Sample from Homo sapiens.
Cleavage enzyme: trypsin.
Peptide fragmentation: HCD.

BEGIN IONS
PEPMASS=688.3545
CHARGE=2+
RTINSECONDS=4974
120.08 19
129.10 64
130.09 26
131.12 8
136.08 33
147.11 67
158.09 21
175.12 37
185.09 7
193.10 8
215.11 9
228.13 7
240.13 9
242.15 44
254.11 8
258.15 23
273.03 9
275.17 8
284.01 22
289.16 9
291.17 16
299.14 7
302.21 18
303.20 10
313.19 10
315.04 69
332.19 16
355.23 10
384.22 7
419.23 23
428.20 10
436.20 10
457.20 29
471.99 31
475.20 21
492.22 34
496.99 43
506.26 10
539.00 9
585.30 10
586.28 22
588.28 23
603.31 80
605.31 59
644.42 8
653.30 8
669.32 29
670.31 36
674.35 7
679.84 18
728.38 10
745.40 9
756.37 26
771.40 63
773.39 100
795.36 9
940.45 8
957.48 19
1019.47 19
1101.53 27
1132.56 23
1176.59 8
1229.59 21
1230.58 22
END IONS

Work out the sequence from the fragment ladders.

For precursor m/z 688.3545 and charge 2+: neutral mass 1374.694 Da.

y series, C-terminal residue first, counted from water plus a proton (19.018):
y1 147.11: +128.09 = K
y2 275.17: +128.06 = Q
y3 332.19: +57.02 = G
y4 419.23: +87.04 = S
y5 506.26: +87.03 = S
y6 603.31: +97.05 = P
y7 674.35: +71.04 = A
y8 771.40: +97.05 = P
y? 1176.59: +405.19 = a gap (residues unknown)
Mass difference, last y ion to MH+: 199.11 = possibly A + Q (order not shown)

With a proton (1.007) as the starting point, the b ladder from the N-terminus reads:
b? 492.22: +491.21 = a gap (residues unknown)
b? 605.31: +113.09 = L/I
b? 773.39: +168.08 = possibly A + P (order not shown)
b? 957.48: +184.09 = possibly P + S (order not shown)
b? 1101.53: +144.05 = possibly G + S (order not shown)
b? 1229.59: +128.06 = Q
From the last b ion up to MH+ less water: 128.10 = K

Across the two ladders, b 492.22 to the complement of y 1176.59: 292.10 = possibly E + Y (order not shown)

What the steps support is <gap 199.11><gap 292.10>LPAPSSGQK; they leave the rest open. Any L could be I.

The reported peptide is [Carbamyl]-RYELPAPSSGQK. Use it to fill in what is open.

199.11 Da is [Carbamyl]-R, whose residues add up to 199.107.
292.10 Da is YE, whose residues add up to 292.106.
The peptide's calculated mass is 1374.689 Da.

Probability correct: 0.99
Assignments:
  773.39 b6
  603.31 y6
  147.11 y1
  129.10 y1-H2O
  771.40 y8
  605.31 b4
  492.22 b3
  136.08 immonium Y
  457.20 internal-PSSGQ
  1101.53 b10
  130.09 y1-NH3
  756.37 b6-NH3
  419.23 y4
  258.15 y2-NH3
  588.28 b4-NH3
  586.28 y6-NH3
  475.20 b3-NH3
  1229.59 b11
  957.48 b8
  679.84 p-NH3++
  332.19 y3
  585.30 y6-H2O
  506.26 y5
  745.40 a6
  940.45 b8-NH3
  1176.59 y11
  275.17 y2
  185.09 internal-PS
  674.35 y7